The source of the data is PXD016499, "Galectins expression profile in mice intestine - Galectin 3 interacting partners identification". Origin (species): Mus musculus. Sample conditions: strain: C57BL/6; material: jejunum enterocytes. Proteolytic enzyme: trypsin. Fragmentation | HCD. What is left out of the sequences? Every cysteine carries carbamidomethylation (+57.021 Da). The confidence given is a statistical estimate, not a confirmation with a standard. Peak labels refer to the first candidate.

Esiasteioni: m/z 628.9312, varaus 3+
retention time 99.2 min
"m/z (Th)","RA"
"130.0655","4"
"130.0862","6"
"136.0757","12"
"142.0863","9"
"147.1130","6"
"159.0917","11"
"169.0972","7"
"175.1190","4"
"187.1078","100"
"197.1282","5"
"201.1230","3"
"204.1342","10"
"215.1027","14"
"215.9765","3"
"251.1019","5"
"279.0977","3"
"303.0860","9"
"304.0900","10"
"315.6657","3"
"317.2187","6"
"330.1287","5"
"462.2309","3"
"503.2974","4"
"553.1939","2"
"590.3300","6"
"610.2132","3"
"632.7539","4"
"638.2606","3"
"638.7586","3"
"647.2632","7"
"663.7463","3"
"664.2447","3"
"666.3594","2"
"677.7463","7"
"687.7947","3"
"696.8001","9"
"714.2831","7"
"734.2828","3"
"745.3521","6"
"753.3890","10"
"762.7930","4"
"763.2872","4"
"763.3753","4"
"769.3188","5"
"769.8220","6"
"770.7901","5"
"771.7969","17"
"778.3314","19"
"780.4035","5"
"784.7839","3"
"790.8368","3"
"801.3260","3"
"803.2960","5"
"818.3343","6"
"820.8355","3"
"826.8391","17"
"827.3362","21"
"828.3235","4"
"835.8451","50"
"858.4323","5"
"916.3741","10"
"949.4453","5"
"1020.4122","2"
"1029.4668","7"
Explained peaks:
  147.1130 y1
  204.1342 y2
  317.2187 y3
  503.2974 y4
  666.3594 y5
  780.4035 y6
  1020.4122 y8
  647.2632 y10²⁺
  696.8001 y11²⁺
  778.3314 y12²⁺
  835.8451 y13²⁺
  215.1027 b2
  330.1287 b3
  130.0862 y1-NH3
  763.3753 y6-NH3
  638.2606 y10-H2O²⁺
  638.7586 y10-NH3²⁺
  687.7947 y11-H2O²⁺
  769.3188 y12-H2O²⁺
  769.8220 y12-NH3²⁺
  826.8391 y13-H2O²⁺
  827.3362 y13-NH3²⁺
  734.2828 b6-H2O
  187.1078 a2
  201.1230 int IS
  251.1019 int DY-CO
  279.0977 int DY
  136.0757 Imm-Y
  159.0917 Imm-W
Putative peptide: DVDYVCISDNYWLGK with a calcium ion in place of two protons (+37.947 Da); the site is not settled, 90%
Protein: Cytosolic non-specific dipeptidase (Cndp2, Q9D1A2)
Observed mass: 1883.772 Da